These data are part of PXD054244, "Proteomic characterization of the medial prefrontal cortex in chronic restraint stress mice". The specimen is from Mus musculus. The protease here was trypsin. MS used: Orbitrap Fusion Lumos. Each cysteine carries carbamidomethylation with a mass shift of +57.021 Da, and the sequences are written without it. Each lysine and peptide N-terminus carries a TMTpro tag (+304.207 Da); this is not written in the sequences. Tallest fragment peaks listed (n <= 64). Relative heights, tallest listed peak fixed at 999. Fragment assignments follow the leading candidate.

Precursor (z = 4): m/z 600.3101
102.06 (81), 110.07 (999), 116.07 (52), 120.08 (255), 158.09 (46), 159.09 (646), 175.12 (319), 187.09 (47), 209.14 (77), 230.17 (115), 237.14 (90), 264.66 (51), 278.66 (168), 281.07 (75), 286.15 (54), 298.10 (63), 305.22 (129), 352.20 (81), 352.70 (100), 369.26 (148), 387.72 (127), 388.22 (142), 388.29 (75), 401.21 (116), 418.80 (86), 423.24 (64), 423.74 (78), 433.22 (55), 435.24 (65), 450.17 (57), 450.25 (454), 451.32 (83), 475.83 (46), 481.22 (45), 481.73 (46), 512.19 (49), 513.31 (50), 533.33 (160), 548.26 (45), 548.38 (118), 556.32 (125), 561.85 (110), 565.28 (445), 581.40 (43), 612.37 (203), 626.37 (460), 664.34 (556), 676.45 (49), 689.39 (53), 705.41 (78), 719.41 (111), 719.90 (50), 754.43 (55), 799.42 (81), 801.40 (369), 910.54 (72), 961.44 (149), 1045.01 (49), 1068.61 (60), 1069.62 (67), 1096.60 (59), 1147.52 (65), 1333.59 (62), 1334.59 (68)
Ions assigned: 102.06 = Imm-E; 110.07 = Imm-H; 120.08 = Imm-F; 158.09 = y1-17; 159.09 = Imm-W; 175.12 = y1; 209.14 = internal HV-28; 237.14 = internal HV; 286.15 = y2-17; 298.10 = internal CH; 305.22 = intact tag; 369.26 = b1(2+); 401.21 = y6(2+); 418.80 = b2(2+); 433.22 = y3-17; 450.25 = y3; 475.83 = b3(2+); 481.22 = y7(2+); 512.19 = internal CHVD; 533.33 = b4(2+); 548.26 = y4-17; 561.85 = b5(2+); 565.28 = y4; 626.37 = b6(2+); 664.34 = y5; 719.41 = b7(2+); 799.42 = b8(2+); 801.40 = y6; 961.44 = y7; 1147.52 = y8; 1333.59 = y10; 1334.59 = y10 13C
ID: KVNDGEWCHVDFQR [90%]
Formula: C93[13C]14H162N26[15N]4O30S; Calculated mass: 2397.2145 Da; Mass error: -1.3 ppm; Explained intensity: 72%; Cleavages seen: 12 of 13; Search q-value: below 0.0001; Precursor neutral mass: 2397.211 Da